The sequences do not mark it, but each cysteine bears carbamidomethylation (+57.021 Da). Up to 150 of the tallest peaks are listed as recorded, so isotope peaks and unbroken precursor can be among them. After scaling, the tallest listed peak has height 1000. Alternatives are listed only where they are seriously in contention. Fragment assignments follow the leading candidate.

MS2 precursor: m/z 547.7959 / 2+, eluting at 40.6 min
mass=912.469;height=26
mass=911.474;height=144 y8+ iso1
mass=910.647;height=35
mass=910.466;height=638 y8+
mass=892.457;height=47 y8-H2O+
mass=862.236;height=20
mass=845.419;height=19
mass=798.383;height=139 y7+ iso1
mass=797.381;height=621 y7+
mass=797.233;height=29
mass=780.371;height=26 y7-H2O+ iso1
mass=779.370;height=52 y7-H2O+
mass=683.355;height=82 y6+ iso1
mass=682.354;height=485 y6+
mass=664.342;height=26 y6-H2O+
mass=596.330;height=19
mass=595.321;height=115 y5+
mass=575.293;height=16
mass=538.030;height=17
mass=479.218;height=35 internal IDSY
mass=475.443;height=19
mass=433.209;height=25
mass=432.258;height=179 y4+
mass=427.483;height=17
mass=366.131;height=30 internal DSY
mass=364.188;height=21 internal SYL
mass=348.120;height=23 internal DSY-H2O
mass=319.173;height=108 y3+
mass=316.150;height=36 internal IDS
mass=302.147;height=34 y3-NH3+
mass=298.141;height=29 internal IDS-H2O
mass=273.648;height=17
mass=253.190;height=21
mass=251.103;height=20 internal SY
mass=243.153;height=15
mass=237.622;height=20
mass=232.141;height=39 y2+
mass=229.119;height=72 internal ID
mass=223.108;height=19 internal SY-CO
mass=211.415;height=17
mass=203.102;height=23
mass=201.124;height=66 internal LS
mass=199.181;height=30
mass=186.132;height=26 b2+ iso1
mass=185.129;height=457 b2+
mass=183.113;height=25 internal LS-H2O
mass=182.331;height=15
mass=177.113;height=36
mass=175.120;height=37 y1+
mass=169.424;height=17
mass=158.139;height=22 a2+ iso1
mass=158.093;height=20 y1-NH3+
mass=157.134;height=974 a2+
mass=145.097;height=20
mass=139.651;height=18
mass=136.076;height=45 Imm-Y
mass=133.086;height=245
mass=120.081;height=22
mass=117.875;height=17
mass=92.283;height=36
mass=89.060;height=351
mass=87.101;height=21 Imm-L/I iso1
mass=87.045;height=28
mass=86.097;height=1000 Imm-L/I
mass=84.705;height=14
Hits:
#1 AIIDSYLSGR (99%)
Formula: C48H79N13O16
Theoretical neutral mass: 1093.5768 Da
Bond coverage: 8 of 9
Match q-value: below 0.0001
Protein's organism: Gibberella zeae
Measured neutral mass: 1093.577 Da

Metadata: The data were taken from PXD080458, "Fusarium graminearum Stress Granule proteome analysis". The sample was sourced from Fusarium graminearum. Experimental condition: extract: stress granule-enriched fraction. Protein cleavage by trypsin. Instrument | Q Exactive.